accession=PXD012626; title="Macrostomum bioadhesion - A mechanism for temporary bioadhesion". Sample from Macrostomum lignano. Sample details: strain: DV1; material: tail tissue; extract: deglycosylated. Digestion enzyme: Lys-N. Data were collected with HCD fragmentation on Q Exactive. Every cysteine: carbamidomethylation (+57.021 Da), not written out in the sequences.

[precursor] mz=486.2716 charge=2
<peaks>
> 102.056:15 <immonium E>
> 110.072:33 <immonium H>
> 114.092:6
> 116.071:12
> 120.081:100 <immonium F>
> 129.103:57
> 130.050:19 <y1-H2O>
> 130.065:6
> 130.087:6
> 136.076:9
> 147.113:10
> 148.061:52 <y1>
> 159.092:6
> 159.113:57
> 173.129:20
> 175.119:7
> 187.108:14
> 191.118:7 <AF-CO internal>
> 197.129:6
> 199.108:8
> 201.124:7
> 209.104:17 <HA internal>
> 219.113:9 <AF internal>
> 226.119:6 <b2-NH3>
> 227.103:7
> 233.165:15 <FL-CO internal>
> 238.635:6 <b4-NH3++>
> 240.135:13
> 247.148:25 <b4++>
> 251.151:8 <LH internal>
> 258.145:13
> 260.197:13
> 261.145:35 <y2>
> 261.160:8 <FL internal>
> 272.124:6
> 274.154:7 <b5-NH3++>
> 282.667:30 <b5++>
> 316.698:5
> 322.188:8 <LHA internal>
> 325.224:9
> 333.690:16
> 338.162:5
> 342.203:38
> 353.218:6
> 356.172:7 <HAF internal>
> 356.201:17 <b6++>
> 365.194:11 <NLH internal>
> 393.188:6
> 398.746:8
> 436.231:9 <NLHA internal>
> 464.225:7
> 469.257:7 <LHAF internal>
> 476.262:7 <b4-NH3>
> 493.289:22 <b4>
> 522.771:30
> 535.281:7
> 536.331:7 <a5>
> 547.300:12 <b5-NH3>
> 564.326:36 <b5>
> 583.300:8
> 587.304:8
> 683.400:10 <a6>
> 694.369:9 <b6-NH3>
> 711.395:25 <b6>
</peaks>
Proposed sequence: KNLHAFLE, 99%
Modifications: none
Formula: C45H70N12O12
Calculated monoisotopic mass: 970.5236 Da
Mass error: +5.2 ppm
Explained intensity: 57%
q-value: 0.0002
Neutral mass: 970.529 Da
Residues whose order the peaks leave open: K1-H4